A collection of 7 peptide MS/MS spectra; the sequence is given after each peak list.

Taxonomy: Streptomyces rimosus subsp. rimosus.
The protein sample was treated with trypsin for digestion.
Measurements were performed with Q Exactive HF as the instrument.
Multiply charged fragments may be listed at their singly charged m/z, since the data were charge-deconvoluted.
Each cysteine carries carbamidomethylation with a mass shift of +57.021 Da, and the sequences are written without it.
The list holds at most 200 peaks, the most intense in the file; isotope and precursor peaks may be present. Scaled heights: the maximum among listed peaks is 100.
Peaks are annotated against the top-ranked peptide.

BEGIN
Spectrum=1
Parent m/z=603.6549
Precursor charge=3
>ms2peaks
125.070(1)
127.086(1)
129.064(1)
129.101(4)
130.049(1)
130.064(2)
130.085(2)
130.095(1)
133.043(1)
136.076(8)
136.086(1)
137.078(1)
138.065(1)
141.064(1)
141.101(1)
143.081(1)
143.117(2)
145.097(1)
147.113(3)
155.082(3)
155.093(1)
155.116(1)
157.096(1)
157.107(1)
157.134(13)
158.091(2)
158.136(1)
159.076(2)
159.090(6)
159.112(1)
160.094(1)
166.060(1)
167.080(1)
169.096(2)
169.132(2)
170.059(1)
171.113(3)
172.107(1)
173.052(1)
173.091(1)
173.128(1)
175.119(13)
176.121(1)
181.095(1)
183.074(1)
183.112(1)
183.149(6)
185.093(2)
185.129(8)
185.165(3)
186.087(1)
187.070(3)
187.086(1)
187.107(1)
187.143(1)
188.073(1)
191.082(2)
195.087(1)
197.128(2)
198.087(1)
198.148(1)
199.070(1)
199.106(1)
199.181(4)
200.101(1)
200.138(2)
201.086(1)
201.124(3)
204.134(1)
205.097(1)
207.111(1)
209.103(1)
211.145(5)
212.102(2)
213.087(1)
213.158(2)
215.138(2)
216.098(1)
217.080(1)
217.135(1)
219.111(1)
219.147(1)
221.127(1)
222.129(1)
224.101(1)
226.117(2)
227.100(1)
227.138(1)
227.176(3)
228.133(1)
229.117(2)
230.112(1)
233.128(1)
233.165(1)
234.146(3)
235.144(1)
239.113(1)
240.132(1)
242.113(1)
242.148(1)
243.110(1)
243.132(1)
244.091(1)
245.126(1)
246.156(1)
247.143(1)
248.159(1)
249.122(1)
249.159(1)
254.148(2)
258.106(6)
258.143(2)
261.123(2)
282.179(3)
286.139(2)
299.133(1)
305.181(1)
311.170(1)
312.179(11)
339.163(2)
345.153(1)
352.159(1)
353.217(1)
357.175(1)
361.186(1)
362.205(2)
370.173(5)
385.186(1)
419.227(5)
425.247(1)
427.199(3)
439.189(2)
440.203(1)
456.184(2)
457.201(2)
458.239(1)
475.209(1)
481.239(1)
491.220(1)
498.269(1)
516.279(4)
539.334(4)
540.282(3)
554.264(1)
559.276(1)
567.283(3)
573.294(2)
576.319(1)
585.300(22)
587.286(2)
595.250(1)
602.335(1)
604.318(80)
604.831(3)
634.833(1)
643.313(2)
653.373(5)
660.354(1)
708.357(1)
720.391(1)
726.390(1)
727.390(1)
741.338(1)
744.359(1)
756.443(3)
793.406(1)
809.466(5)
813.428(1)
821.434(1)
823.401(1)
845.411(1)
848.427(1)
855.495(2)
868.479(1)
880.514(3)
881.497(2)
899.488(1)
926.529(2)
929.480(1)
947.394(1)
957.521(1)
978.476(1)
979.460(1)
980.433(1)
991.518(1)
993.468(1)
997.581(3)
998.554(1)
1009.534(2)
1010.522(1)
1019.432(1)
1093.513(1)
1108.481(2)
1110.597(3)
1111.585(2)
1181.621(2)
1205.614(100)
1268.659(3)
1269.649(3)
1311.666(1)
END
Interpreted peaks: y1 +R (175.119); y2 +H (312.179); y3 +D (427.199); y4 +L (540.282); y5 +L (653.373); y7 +GV (809.466); y8 +A (880.514); y9 +E (1009.534); y10 +T (1110.597); y11 +A (1181.621); y12 +S (1268.659); y12²⁺ (634.833); b2 +AL (185.129); y1-H2O (157.107); y1-NH3 (158.091); y3-H2O²⁺ (205.097); y9-H2O (991.518); a2 (157.134); a2 iso1 (158.136); y1 iso1 (176.121)
Candidates, best first:
1) ALADAVSATEAGVLLDHR: 99%
Mods: none; Calculated mass: 1807.9428 Da; Precursor mass error: +0.0 ppm; Neutral mass: 1807.943 Da; Order taken from the database: A1-L2, A3-V6, G12-V13

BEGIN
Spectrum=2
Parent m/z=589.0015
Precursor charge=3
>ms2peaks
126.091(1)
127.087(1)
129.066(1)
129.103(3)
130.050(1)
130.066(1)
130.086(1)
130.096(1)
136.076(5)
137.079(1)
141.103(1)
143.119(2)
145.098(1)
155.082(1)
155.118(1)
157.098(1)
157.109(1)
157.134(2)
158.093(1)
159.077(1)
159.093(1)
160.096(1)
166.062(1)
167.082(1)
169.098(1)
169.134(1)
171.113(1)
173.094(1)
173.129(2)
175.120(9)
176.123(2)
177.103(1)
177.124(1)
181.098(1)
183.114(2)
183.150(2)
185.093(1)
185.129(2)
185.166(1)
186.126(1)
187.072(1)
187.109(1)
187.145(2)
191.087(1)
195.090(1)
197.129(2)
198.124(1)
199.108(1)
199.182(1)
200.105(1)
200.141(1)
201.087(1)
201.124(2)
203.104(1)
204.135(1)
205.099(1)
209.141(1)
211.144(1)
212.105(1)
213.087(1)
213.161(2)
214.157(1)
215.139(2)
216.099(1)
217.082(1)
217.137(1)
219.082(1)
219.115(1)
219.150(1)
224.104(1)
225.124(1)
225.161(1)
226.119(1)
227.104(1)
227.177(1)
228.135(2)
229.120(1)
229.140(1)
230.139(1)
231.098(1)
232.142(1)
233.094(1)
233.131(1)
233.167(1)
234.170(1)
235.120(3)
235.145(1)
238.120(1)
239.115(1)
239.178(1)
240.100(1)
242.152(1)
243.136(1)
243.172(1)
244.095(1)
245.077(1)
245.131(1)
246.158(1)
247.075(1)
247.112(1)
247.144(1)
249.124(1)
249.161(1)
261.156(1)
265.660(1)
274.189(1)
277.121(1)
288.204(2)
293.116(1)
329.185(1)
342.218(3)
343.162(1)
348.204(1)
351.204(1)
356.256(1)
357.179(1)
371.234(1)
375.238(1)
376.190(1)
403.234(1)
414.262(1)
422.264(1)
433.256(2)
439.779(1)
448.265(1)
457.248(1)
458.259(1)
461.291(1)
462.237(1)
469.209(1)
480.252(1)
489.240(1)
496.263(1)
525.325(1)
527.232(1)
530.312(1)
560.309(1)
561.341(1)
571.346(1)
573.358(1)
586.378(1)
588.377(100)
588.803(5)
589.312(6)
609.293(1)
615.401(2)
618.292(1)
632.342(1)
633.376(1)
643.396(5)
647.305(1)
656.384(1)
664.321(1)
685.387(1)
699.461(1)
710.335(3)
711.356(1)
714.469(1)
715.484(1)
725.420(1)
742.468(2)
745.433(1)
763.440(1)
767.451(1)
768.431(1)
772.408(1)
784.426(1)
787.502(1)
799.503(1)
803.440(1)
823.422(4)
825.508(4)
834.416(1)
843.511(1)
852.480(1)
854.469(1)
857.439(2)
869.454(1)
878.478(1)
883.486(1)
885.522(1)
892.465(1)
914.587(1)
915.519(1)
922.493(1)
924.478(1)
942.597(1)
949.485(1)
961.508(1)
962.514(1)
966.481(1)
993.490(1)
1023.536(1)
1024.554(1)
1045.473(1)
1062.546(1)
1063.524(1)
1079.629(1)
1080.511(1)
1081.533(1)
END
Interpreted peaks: y3 +GFK (351.204); y4 +E (480.252); y5 +E (609.293); y6 +T (710.335); y7 +I (823.422); y8 +V (922.493); y9 +T (1023.536); b3 +RIY (433.256); b4 +P (530.312); b4²⁺ (265.660); b5 +I (643.396); b6 +V (742.468); b7 +T (843.511); b7²⁺ (422.264); y1-H2O (129.103); y1-NH3 (130.086); y4-H2O (462.237); b2-NH3²⁺ (127.087); b7-H2O (825.508); a5 (615.401); a6 (714.469); immonium Y (136.076); immonium Y iso1 (137.079)
Candidates, best first:
1) RIYPIVTVITEEGFK: 99%
Mods: none; Calculated mass: 1763.9822 Da; Precursor mass error: +0.3 ppm; Neutral mass: 1763.983 Da; Order taken from the database: R1-Y3, G13-K15

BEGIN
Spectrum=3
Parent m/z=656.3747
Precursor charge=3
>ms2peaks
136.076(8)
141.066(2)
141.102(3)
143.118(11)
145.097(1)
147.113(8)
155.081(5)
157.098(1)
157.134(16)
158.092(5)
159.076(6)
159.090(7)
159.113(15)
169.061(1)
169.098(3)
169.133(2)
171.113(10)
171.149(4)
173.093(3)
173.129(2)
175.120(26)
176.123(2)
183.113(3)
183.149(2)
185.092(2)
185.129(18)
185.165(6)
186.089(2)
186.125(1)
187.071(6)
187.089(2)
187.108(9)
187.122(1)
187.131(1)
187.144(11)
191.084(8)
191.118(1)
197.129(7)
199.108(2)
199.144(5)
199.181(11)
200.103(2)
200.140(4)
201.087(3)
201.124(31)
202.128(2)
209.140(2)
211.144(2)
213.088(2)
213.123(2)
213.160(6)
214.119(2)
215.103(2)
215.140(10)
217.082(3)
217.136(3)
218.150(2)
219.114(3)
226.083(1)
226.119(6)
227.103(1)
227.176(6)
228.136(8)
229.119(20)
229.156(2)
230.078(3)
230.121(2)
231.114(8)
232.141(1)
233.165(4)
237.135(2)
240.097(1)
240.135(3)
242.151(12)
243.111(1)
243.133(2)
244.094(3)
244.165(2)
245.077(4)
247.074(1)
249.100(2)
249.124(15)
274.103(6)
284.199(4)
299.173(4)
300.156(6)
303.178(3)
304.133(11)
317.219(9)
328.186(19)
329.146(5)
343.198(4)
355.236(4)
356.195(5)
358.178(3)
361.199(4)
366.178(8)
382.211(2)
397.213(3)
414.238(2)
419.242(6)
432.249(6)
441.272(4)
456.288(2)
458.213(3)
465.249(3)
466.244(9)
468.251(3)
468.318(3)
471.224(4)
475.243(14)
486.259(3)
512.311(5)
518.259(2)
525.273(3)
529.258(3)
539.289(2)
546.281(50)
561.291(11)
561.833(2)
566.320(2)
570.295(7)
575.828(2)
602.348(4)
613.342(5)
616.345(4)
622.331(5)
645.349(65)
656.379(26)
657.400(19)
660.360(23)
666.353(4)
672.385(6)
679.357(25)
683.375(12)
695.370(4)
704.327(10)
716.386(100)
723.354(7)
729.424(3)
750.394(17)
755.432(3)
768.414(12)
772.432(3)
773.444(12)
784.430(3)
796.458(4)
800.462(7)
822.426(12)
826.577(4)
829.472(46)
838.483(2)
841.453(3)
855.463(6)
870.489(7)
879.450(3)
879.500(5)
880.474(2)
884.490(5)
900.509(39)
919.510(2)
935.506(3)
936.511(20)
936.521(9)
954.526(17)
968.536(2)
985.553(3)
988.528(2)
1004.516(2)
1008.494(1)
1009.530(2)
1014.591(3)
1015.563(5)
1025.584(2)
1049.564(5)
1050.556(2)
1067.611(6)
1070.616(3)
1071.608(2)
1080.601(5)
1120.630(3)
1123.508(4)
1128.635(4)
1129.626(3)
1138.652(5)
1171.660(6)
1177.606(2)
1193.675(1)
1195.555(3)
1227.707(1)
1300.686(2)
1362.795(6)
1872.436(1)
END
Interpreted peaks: y1 +R (175.120); y2 +W (361.199); y3 +N (475.243); y4 +A (546.281); y5 +V (645.349); y6 +A (716.386); y7 +I (829.472); y8 +A (900.509); y10 +GL (1070.616); y11 +T (1171.660); b3 +AGI (242.151); b4 +N (356.195); b5 +D (471.224); b6 +V (570.295); b7 +L (683.375); b8 +L (796.458); b10 +TG (954.526); b11 +L (1067.611); b12 +A (1138.652); y1-NH3 (158.092); y3-NH3 (458.213); y4-NH3 (529.258); b7-NH3 (666.353); b9-H2O (879.500); b9-NH3 (880.474); b10-H2O (936.511); b12-H2O (1120.630); precursor³⁺ (656.379); internal TG-H2O (141.066); internal GI-CO (143.118); internal LA-CO (157.134); internal TG (159.076); internal GI (171.113); internal LA (185.129); internal VL-CO (185.165); internal AN (186.089); internal DV-CO (187.108); internal LT-CO (187.144); internal LT-H2O (197.129); internal LL-CO (199.181); internal IN-CO (200.140); internal VL (213.160); internal DV (215.103); internal LT (215.140); internal LL (227.176); internal IN (228.136); internal ND (230.078); internal IAV (284.199); internal DVL (328.186); internal NDV (329.146); internal TGLA (343.198); internal GLAI (355.236); internal DVLL (441.272); immonium W (159.090); y1 iso1 (176.123)
Candidates, best first:
1) AGINDVLLTGLAIAVANWR: 99%
Mods: none; Calculated mass: 1966.1000 Da; Precursor mass error: +1.2 ppm; Neutral mass: 1966.102 Da; Order taken from the database: A1-I3

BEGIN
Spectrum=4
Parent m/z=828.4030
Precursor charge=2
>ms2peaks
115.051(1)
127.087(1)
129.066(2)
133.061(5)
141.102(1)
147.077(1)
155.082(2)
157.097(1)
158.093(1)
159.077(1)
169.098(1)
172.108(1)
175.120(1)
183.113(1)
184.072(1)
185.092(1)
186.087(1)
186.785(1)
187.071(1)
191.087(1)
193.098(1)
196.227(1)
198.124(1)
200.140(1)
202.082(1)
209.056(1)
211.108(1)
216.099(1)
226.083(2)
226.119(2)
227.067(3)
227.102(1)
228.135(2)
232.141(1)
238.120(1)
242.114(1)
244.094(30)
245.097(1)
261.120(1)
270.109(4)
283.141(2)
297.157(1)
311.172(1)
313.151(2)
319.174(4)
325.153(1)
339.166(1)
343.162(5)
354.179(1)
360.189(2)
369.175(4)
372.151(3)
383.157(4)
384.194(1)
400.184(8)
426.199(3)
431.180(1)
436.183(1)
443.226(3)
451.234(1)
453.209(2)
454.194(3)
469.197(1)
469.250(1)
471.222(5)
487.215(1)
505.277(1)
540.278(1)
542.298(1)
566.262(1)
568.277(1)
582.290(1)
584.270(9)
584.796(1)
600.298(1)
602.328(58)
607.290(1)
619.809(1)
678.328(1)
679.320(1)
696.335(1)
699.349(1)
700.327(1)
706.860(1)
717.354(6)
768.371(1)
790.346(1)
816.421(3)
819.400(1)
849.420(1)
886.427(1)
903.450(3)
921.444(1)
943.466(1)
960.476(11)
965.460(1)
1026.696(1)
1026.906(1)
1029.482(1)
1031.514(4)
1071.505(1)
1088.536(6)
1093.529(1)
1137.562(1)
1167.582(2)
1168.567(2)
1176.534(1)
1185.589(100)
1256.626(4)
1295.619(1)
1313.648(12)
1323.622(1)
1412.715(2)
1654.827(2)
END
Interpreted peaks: y1 +R (175.120); y2 +G (232.141); y3 +S (319.174); y5 +SV (505.277); y6 +P (602.328); y7 +D (717.354); y8 +V (816.421); y9 +S (903.450); y10 +G (960.476); y11 +A (1031.514); y12 +G (1088.536); y13 +P (1185.589); y14 +A (1256.626); y15 +G (1313.648); y16 +V (1412.715); y16²⁺ (706.860); b2 +DQ (244.094); b3 +V (343.162); b4 +G (400.184); b5 +A (471.222); b6 +P (568.277); b8 +GA (696.335); y1-NH3 (158.093); y7-H2O (699.349); y7-NH3 (700.327); y9-NH3 (886.427); y9-H2O²⁺ (443.226); y12-NH3 (1071.505); y13-H2O (1167.582); y13-NH3 (1168.567); y14-H2O²⁺ (619.809); b2-H2O (226.083); b2-NH3 (227.067); b3-H2O (325.153); b4-NH3 (383.157); b5-H2O (453.209); b5-NH3 (454.194); b7-H2O (607.290); b8-H2O (678.328); b11-H2O (921.444); a2 (216.099); a6 (540.278); precursor-H2O²⁺ (819.400); internal PG-CO (127.087); internal GA (129.066); internal AP-CO (141.102); internal PG (155.082); internal VG (157.097); internal AP (169.098); internal PS (185.092); internal GAG (186.087); internal QV-CO (200.140); internal GAP (226.119); internal QV (228.135); internal GAPG (283.141); internal APGA (297.157); b2 iso1 (245.097)
Candidates, best first:
1) DQVGAPGAGSVDPSVSGR: 99%
Mods: none; Calculated mass: 1654.7911 Da; Precursor mass error: +0.2 ppm; Neutral mass: 1654.791 Da; Order taken from the database: D1-Q2, S14-V15

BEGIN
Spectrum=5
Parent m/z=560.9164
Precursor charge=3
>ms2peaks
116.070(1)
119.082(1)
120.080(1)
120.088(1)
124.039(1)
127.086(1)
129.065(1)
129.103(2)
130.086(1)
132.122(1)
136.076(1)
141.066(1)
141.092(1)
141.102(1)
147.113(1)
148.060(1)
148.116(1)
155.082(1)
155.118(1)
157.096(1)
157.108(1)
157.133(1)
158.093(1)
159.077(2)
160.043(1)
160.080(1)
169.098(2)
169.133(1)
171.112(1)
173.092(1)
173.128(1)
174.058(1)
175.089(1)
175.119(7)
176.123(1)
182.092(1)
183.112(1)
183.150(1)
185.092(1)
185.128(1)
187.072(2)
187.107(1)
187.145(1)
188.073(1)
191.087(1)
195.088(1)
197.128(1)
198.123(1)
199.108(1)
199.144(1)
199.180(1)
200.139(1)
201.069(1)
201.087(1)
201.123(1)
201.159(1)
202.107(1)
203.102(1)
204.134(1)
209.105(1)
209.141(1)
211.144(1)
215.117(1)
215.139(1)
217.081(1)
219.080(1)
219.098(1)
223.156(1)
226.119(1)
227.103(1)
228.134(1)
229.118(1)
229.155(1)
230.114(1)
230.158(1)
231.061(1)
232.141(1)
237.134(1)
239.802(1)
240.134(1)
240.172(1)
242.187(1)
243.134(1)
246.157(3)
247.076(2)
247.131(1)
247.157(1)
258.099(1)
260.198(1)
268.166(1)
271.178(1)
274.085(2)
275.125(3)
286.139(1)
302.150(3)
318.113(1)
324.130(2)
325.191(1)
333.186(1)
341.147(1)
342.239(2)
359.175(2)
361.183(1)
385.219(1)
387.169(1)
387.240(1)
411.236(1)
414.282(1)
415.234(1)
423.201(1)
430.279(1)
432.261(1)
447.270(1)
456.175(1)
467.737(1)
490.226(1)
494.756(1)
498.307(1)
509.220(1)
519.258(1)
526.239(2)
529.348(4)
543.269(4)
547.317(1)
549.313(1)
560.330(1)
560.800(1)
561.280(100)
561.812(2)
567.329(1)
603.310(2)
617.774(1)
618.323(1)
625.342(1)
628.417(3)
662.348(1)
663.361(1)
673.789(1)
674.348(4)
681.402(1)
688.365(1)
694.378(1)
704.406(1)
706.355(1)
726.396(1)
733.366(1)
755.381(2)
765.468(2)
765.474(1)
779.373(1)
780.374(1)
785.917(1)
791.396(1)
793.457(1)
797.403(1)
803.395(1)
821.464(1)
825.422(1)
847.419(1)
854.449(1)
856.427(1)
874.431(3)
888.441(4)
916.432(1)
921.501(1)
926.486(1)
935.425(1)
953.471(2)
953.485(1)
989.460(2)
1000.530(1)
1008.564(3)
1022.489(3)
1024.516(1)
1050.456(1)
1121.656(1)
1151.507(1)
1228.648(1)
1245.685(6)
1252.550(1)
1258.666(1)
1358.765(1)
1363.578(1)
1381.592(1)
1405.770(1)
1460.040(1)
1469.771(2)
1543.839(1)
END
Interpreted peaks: y1 +K (147.113); y3 +RE (432.261); y5 +WD (733.366); y7 +SD (935.425); y8 +D (1050.456); y9 +T (1151.507); y10 +T (1252.550); y11 +E (1381.592); b2 +GE (187.072); y1-H2O (129.103); y1-NH3 (130.086); y3-NH3 (415.234); y10-H2O²⁺ (617.774); y11-H2O (1363.578); a2 (159.077); y1 iso1 (148.116); a2 iso1 (160.080); b2 iso1 (188.073)
Candidates, best first:
1) GEIETTDSDWDREK: 90%
Mods: none; Calculated mass: 1679.7275 Da; Precursor mass error: -0.1 ppm; Neutral mass: 1679.727 Da; Order taken from the database: G1-E2, S8-D9, W10-D11, R12-E13

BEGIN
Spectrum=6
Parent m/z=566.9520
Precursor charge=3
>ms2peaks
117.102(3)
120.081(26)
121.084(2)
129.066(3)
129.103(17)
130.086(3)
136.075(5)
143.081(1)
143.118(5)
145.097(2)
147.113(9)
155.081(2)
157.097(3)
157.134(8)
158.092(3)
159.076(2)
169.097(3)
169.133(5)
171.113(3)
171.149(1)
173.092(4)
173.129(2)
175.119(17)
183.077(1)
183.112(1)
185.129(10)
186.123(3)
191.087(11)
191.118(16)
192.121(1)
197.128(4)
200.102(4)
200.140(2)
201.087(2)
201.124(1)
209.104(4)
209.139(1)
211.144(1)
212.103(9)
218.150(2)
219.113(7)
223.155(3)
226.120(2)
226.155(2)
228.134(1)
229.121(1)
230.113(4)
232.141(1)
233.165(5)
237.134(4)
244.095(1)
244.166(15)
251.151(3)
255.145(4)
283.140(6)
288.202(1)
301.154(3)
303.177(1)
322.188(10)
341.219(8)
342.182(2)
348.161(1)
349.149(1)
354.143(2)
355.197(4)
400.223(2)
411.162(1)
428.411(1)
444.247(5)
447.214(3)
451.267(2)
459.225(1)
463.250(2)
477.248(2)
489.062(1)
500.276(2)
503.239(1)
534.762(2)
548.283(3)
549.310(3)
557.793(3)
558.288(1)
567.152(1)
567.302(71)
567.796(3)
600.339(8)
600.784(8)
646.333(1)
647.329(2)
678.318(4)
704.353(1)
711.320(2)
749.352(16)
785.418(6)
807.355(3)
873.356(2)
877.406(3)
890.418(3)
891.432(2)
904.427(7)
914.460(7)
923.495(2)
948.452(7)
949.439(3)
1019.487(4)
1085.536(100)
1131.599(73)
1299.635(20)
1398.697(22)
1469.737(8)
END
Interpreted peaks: y1 +R (175.119); y2 +G (232.141); y3 +A (303.177); y8²⁺ (459.225); y10 +PA (1085.536); y11²⁺ +D (600.784); y12 +V (1299.635); y13 +V (1398.697); y14 +A (1469.737); b2 +GA (129.066); b3 +T (230.113); b4 +A (301.154); b5 +V (400.223); y1-NH3 (158.092); y10-NH3²⁺ (534.762); b3-H2O (212.103); b4-H2O (283.140)
Candidates, best first:
1) GATAVVDPAAEREEAGR: 99%
Mods: none; Calculated mass: 1697.8333 Da; Precursor mass error: +0.5 ppm; Neutral mass: 1697.834 Da; Order taken from the database: G1-A2, P8-A9, A10-E14

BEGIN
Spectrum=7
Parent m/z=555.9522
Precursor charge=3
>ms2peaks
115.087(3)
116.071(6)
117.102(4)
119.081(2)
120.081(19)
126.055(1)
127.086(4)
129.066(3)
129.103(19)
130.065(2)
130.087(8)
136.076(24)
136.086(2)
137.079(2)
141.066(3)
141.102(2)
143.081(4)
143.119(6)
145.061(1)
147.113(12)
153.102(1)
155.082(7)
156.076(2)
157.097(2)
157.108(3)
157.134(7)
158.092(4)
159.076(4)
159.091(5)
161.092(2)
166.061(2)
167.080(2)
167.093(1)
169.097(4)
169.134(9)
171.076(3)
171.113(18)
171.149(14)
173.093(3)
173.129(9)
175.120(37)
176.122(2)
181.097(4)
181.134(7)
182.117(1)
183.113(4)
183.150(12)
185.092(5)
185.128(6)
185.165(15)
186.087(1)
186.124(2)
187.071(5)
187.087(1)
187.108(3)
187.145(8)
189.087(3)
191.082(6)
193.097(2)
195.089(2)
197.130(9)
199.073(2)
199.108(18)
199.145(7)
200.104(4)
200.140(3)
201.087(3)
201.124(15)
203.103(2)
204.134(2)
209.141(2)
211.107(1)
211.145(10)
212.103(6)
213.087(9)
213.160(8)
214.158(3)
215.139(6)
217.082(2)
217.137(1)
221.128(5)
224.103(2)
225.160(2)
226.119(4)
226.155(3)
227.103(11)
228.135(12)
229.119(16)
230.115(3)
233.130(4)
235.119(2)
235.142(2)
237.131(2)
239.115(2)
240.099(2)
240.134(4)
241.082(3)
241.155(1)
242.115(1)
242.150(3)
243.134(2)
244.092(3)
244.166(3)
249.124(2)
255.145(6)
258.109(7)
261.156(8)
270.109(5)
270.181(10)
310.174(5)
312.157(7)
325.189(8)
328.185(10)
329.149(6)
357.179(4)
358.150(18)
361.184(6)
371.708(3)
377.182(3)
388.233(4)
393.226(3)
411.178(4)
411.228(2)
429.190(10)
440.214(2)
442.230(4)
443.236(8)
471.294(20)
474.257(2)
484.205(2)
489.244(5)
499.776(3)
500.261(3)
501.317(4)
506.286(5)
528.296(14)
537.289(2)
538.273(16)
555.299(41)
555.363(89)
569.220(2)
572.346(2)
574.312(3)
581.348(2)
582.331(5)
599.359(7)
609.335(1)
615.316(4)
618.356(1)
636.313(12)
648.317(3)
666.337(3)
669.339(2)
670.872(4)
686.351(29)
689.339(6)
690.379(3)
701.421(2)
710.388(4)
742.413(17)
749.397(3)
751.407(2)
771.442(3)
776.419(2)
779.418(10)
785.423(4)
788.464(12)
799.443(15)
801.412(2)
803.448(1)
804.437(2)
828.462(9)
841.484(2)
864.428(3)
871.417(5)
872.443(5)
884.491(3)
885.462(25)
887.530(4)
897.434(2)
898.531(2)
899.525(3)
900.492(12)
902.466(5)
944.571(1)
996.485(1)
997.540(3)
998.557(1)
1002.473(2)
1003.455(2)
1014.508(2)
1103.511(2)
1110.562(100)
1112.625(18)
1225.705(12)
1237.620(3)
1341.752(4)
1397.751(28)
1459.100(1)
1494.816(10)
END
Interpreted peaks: y1 +R (175.120); y3 +GE (361.184); y3²⁺ (181.097); y4 +Q (489.244); y5 +F (636.313); y6 +L (749.397); y7 +D (864.428); b2 +VV (199.145); y1-H2O (157.108); y1-NH3 (158.092); b2-H2O (181.134); a2 (171.149); immonium F (120.081); y1 iso1 (176.122)
Candidates, best first:
1) VVTTGTTAADLFQGER: 90%
Mods: none; Calculated mass: 1664.8370 Da; Precursor mass error: -1.3 ppm; Neutral mass: 1664.835 Da; Order taken from the database: T3-A9, G14-E15